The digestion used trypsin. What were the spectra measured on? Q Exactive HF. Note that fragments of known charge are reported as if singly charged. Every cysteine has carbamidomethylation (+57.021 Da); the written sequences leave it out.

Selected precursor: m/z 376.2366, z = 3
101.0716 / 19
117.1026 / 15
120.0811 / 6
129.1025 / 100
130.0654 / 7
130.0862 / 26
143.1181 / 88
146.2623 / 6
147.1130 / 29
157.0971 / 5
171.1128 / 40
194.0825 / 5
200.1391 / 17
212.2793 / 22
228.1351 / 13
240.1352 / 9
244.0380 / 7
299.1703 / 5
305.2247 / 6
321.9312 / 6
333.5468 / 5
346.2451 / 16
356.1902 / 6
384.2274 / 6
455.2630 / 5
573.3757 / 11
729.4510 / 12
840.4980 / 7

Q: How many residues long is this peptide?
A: Number of residues: 11.

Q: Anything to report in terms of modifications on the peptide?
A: No modification to report.

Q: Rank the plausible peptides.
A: VAVQGVNIAKK (confidence 99%)

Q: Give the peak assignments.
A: 101.0716 = Imm-Q, 129.1025 = y1-H2O+, 130.0862 = y1-NH3+, 143.1181 = a2+, 147.1130 = y1+, 157.0971 = internal GV, 171.1128 = b2+, 200.1391 = internal AK, 228.1351 = internal VQ, 299.1703 = internal AVQ, 346.2451 = y3+, 356.1902 = internal AVQG, 384.2274 = internal VQGV, 455.2630 = b5+, 573.3757 = y5+, 840.4980 = y8-NH3+

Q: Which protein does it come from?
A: Large ribosomal subunit protein uL24 (rplX, Q0K630), residues 32 to 42.

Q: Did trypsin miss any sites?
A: Number missed: 1, directly after K10.

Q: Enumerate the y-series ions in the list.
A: y1, y3 and y5.

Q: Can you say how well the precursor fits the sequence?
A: Calculated m/z: 376.2363; error: +0.9 ppm.